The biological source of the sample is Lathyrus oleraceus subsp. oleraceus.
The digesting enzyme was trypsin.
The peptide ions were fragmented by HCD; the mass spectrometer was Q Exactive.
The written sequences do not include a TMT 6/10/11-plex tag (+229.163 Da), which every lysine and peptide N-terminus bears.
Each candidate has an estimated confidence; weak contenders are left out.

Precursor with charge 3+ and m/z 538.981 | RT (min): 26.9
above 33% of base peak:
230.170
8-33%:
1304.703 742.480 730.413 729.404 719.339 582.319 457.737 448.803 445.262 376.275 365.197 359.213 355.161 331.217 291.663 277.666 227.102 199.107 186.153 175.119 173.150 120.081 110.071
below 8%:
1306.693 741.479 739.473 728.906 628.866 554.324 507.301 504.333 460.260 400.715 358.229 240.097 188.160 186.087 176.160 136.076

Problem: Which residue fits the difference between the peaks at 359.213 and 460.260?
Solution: They sit 101.047 apart, and that matches threonine (T) (residue mass 101.048).

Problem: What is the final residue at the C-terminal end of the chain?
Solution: It is lysine (K).

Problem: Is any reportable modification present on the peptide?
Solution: No, none.

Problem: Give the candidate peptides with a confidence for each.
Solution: ETSGDYKK
Reliability: very likely, 90%

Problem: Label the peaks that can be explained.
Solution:
imm(Y)	136.076
intact tag	230.170
a1	331.217
b1	359.213
y1	376.275
y3++	448.803
b2	460.260
y7++	628.866
b5	719.339

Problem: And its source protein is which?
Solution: Annexin (KIW84_056064, A0A9D4WX61, Pisum sativum), residues 298 to 305; the same sequence is also encoded elsewhere (other genes: 2).

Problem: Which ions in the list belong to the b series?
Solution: b1, b2 and b5.